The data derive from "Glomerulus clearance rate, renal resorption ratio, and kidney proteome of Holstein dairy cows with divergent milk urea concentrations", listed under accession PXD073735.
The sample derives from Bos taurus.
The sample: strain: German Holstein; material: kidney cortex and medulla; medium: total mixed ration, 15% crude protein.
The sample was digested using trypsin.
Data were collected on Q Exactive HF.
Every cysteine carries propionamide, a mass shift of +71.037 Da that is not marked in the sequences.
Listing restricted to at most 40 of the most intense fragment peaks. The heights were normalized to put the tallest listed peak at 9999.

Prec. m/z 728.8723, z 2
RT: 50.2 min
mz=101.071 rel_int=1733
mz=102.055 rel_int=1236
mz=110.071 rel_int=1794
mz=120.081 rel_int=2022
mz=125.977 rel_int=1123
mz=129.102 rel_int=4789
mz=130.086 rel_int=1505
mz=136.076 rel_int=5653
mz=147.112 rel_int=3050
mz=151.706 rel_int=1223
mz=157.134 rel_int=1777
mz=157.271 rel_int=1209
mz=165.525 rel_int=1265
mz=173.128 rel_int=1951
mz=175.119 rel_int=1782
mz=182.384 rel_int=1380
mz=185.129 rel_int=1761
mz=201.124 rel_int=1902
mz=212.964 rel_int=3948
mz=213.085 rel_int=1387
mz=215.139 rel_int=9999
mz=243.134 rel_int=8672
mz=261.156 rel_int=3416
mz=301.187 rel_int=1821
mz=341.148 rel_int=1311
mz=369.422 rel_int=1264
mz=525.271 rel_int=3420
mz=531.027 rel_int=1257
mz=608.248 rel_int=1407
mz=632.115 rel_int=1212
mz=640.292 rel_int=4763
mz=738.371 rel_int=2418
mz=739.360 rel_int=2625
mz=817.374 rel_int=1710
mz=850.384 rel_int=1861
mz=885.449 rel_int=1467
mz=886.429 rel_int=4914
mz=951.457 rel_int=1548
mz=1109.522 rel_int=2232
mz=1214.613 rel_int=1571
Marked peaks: 147.112 (y1); 261.156 (y2); 525.271 (y4); 640.292 (y5); 739.360 (y6); 886.429 (y7); 1214.613 (y11); 243.134 (b2); 129.102 (y1-18); 130.086 (y1-17); 215.139 (a2); 173.128 (internal-TV-28); 201.124 (internal-TV); 102.055 (E immonium); 120.081 (F immonium); 136.076 (Y immonium)
Best candidate: LEAGTVFVN[Deamidated]TYNK
Match confidence: high
Calculated mass: 1455.7246 Da; Intensity explained: 61%; Cleavages seen: 7 of 12; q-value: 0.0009; Source protein: 10-formyltetrahydrofolate dehydrogenase (ALDH1L1, E1BMG9); Protein positions: 853-865; Protein's organism: Bos taurus; Neutral mass: 1455.730 Da